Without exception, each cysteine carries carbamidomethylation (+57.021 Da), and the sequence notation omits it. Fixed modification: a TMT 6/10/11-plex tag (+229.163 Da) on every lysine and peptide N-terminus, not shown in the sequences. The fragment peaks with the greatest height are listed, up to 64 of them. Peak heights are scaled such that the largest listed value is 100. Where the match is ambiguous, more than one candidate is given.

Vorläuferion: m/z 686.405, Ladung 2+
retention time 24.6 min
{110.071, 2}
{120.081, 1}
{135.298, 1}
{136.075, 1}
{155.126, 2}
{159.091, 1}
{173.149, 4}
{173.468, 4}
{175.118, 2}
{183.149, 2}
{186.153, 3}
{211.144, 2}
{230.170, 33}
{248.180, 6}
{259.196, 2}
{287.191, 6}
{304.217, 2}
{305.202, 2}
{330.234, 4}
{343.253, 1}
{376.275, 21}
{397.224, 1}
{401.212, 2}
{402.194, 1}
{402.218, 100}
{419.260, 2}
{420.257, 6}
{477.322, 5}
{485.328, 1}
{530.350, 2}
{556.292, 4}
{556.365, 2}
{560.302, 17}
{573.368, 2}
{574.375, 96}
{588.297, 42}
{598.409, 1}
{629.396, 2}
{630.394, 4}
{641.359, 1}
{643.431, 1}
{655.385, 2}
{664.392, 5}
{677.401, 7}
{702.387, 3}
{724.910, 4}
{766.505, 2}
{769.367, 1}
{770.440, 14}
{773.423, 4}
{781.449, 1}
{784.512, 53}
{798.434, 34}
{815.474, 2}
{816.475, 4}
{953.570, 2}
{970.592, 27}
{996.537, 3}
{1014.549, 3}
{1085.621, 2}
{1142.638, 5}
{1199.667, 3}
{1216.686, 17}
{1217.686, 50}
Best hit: GDWPLPTK [0.99]
Mods: only the fixed ones
Chemical formula: C59[13C]8H104N12[15N]2O16
Calculated mass: 1370.7964 Da
Explained intensity: 74%
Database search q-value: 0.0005
Protein: alcohol dehydrogenase (CTHT_0004620, G0RXX4)
Position in protein: 56-63
Protein's organism: Chaetomium thermophilum
Neutral mass: 1370.795 Da
Residues the ladder does not order: P4-L5
Assigned peaks: immonium W = 159.091 | int PL-CO = 183.149 | int PL = 211.144 | tag ion = 230.170 | a1 = 259.196 | b1 = 287.191 | y1 = 376.275 | int WPL = 397.224 | b2 = 402.218 | y2 = 477.322 | y3-H2O = 556.365 | a3 = 560.302 | y3 = 574.375 | b3 = 588.297 | precursor-H2O²⁺ = 677.401 | y5-H2O = 766.505 | a5 = 770.440 | y5 = 784.512 | b5 = 798.434 | y6-NH3 = 953.570 | y6 = 970.592 | b7 = 996.537 | y7 = 1085.621

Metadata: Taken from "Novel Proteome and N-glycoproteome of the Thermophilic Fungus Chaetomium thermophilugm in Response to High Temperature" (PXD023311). Organism(s): Thermochaetoides thermophila. Experimental condition: strain: CGMCC 3.17990; material: mycelium; medium: CCM medium; time: 3 days growth; temperature: 30, 50 and 55 °C mixed in one TMT set; fraction: 12. Digestion protease: trypsin. Instrument = Q Exactive Plus; fragmentation = HCD.